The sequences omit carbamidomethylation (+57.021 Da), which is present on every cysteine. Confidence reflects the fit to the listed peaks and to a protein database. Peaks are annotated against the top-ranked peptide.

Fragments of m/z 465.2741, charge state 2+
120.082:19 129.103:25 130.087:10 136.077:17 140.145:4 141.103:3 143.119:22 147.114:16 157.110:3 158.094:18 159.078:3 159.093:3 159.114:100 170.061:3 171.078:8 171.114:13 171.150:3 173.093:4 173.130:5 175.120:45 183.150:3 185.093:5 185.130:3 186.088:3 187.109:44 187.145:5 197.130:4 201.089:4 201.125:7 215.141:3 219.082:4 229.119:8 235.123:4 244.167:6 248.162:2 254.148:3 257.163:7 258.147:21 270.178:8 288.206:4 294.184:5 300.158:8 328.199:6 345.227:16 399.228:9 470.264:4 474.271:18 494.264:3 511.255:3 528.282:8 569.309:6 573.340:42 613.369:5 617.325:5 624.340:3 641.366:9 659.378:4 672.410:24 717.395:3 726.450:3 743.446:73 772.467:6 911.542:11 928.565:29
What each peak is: 175.120 y1 +R; 345.227 y3 +AV; 474.271 y4 +E; 573.340 y5 +V; 672.410 y6 +V; 743.446 y7 +A; 187.109 b2 +SV; 258.147 b3 +A; 157.110 y1-18; 158.094 y1-17; 257.163 y2-17; 328.199 y3-17; 159.114 a2; 143.119 int(VA-28); 171.114 int(VA); 173.093 int(EA-28); 201.089 int(EA); 201.125 int(VE-28); 229.119 int(VE); 300.158 int(VEA); 399.228 int(AVVE)
Call: SVAVVEAVR
Est. probability: 99%
Mods: none | Elemental formula: C40H72N12O13 | Error: -0.6 ppm | Explained intensity: 64% | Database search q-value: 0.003 | Species: Homo sapiens | Neutral mass: 928.534 Da | Termini: one end was not made by the enzyme | Order not shown by the fragments: S1-V2, A7-V8

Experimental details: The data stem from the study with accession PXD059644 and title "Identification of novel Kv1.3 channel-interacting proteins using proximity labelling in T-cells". The sample was sourced from Homo sapiens. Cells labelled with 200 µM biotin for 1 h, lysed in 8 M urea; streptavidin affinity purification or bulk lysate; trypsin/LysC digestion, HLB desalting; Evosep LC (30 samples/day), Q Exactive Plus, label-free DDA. Sample conditions: strain: Jurkat clone E6-1; material: cells; medium: RPMI-1640 with 10% FBS. Protease for the digest: trypsin. These are deconvoluted peaks, so an ion of higher charge, the precursor included, can appear at its 1+ m/z.